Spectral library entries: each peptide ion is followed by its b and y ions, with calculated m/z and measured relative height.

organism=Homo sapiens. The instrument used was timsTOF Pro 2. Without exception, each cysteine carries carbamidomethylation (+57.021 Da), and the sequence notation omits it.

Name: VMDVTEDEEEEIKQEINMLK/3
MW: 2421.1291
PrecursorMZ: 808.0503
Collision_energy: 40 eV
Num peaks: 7
346.143 76 b3+
445.212 98 b4+
747.407 40 y6+
938.946 76 y15++
989.470 100 y16++
1003.560 42 y8+
1096.517 73 y18++

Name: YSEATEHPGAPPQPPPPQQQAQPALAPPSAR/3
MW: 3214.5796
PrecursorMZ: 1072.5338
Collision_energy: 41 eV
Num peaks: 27
527.294 31 y5+
552.230 58 b5+
598.331 26 y6+
667.862 31 y13++
711.415 27 y7+
731.833 51 b14++
818.332 24 b7+
828.944 50 y16++
877.471 48 y17++
879.505 29 y9+
925.997 100 y18++
1007.563 32 y10+
1043.443 31 b10+
1069.500 46 b20++
1078.600 5 y11+
1087.079 6 y21++
1105.019 27 b21++
1169.048 30 b22++
1199.635 36 y24++
1206.659 44 y12+
1237.548 41 b12+
1309.635 37 b25++
1345.154 38 b26++
1365.607 13 b13+
1462.660 20 b14+
1559.829 14 y15+
1656.882 40 y16+

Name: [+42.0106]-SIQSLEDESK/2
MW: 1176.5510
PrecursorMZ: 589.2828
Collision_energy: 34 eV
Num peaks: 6
363.187 82 y3+
607.257 91 y5+
720.341 100 y6+
807.373 62 y7+
935.432 36 y8+
1048.516 88 y9+

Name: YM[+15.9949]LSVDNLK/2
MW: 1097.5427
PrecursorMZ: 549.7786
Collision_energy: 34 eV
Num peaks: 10
311.106 23 b2+
374.240 27 y3+
489.267 33 y4+
588.335 33 y5+
675.367 49 y6+
725.317 27 b6+
788.451 100 y7+
839.360 30 b7+
935.487 45 y8+
952.444 25 b8+

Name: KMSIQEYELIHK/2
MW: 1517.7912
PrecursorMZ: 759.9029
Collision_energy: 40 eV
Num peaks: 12
284.172 88 y2+
347.175 12 b3+
639.382 62 y5+
717.360 68 b6+
802.446 64 y6+
931.488 38 y7+
1009.466 100 b8+
1059.547 25 y8+
1122.550 24 b9+
1235.634 67 b10+
1259.663 92 y10+
1390.703 56 y11+

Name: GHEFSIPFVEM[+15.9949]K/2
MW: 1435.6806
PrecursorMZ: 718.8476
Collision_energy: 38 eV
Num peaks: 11
324.130 100 b3+
471.199 32 b4+
669.328 35 y5+
671.315 30 b6+
766.380 11 y6+
879.464 34 y7+
915.436 21 b8+
966.496 32 y8+
1113.565 26 y9+
1242.608 42 y10+
1290.582 16 b11+

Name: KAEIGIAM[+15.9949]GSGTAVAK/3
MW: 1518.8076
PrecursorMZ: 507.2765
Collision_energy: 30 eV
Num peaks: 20
317.218 31 y3+
329.182 32 b3+
415.726 100 b8++
419.210 82 y9++
442.266 32 b4+
454.729 61 y10++
489.303 37 y5+
499.287 79 b5+
546.325 36 y6+
566.787 49 b12++
612.372 99 b6+
633.357 71 y7+
651.840 32 b14++
683.409 46 b7+
690.378 43 y8+
830.444 28 b8+
837.413 37 y9+
887.466 6 b9+
908.451 29 y10+
1203.604 23 b13+

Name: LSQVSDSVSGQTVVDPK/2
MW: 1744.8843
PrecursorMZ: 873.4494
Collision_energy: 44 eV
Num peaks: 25
244.166 57 y2+
329.182 49 b3+
359.193 59 y3+
428.250 56 b4+
458.261 44 y4+
515.282 42 b5+
557.329 45 y5+
630.309 91 b6+
658.377 18 y6+
717.341 45 b7+
786.436 39 y7+
816.410 66 b8+
843.457 16 y8+
903.442 30 b9+
930.489 100 y9+
960.463 57 b10+
1029.557 46 y10+
1088.522 39 b11+
1116.589 35 y11+
1231.616 66 y12+
1288.638 41 b13+
1318.649 29 y13+
1387.706 53 b14+
1417.717 69 y14+
1502.733 25 b15+

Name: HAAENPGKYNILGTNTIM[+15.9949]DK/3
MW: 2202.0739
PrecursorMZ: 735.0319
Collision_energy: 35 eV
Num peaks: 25
209.103 96 b2+
409.175 44 y3+
484.733 100 b9++
522.259 70 y4+
523.226 54 b5+
541.754 46 b10++
598.296 51 b11++
620.279 42 b6+
623.307 21 y5+
654.838 46 b12++
677.300 5 b7+
683.349 45 b13++
737.350 25 y6+
805.395 43 b8+
838.398 7 y7+
840.935 50 y15++
895.419 36 y8+
897.960 35 b17++
997.996 45 y18++
1008.503 46 y9+
1121.587 42 y10+
1195.585 28 b11+
1235.630 26 y11+
1308.670 32 b12+
1398.693 52 y12+

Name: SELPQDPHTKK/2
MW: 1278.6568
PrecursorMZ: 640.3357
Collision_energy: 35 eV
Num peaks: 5
725.394 100 y6+
853.453 36 y7+
904.416 73 b8+
950.505 63 y8+
1133.559 70 b10+